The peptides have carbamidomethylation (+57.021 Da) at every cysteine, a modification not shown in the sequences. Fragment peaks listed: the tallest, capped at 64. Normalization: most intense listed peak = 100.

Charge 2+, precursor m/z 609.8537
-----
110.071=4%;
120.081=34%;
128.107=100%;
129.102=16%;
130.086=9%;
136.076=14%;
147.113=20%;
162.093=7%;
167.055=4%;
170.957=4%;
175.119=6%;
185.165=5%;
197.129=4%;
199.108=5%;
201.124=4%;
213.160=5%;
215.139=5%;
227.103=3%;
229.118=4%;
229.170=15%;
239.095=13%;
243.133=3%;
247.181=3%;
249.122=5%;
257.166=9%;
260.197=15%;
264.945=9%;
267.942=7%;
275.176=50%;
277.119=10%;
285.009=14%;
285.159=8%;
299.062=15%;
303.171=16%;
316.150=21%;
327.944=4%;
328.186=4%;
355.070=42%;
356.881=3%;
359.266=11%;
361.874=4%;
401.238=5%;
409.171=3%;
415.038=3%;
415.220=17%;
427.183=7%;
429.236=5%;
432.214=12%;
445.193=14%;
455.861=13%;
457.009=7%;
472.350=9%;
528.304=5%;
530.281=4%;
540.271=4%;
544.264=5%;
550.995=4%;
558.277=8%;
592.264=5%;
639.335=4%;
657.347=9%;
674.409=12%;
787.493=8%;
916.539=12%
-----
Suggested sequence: [Acetyl]-LFEISDIVIK, 99%
Formula: C58H95N11O17
Protein match: Phenylalanine--tRNA ligase beta subunit (FARSB, Q9NSD9)
Location: 474-483
Taxon: Homo sapiens
Neutral mass: 1217.693 Da
Ions assigned: a1 = 128.107, a2 = 275.176, Imm-F = 120.081, internal ISD = 316.150, y1 = 147.113, internal SDIV = 415.220, b2 = 303.171, y1-H2O = 129.102, y2 = 260.197, internal EISD = 445.193, y6 = 674.409, b3 = 432.214, y8 = 916.539, y3 = 359.266, internal FE = 277.119, y1-NH3 = 130.086, y4 = 472.350, b2-H2O = 285.159, y7 = 787.493, internal ISDI = 429.236, internal EI-CO = 215.139, internal FE-CO = 249.122, internal IV = 213.160, internal IV-CO = 185.165, internal DI = 229.118, internal DIV = 328.186, internal IS = 201.124, internal EI = 243.133

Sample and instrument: The sample was obtained from Homo sapiens. The sample: material: ejaculated spermatozoa. The digest was prepared with trypsin. The method of fragmentation was HCD.